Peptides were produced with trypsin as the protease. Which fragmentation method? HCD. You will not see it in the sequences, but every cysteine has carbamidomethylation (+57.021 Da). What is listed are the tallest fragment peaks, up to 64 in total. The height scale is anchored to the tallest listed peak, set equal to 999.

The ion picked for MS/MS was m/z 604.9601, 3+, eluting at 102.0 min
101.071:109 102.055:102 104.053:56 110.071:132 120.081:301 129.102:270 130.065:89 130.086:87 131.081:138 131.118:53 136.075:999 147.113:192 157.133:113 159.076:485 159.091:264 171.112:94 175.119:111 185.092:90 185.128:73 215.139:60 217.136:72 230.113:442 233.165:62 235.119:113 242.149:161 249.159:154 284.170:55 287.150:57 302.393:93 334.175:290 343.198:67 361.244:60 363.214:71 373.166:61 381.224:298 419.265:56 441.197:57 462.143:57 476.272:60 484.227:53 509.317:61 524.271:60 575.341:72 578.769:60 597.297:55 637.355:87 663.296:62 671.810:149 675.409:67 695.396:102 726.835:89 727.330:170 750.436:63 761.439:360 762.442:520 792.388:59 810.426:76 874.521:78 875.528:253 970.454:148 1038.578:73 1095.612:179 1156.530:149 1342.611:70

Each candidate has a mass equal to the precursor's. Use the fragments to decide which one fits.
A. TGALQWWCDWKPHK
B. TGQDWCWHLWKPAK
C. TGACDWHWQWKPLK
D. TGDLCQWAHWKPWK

TGALQWWCDWKPHK, option A. Series b and y, matched ions: 15 for A, 2 for B, 4 for C and 2 for D.

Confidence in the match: 0.99
Peaks accounted for: imm(Q) = 101.071 | imm(H) = 110.071 | y1-H2O = 129.102 | y1-NH3 = 130.086 | a2 = 131.081 | y1 = 147.113 | b2 = 159.076 | imm(W) = 159.091 | b3 = 230.113 | internal GAL = 242.149 | y2 = 284.170 | b4 = 343.198 | y3-H2O = 363.214 | y3 = 381.224 | internal WCD = 462.143 | y4 = 509.317 | y8++ = 578.769 | y9-NH3++ = 663.296 | y9++ = 671.810 | y5 = 695.396 | y10-H2O++ = 726.835 | y10-NH3++ = 727.330 | y11++ = 792.388 | y6 = 810.426 | y7 = 970.454 | y8 = 1156.530 | y9 = 1342.611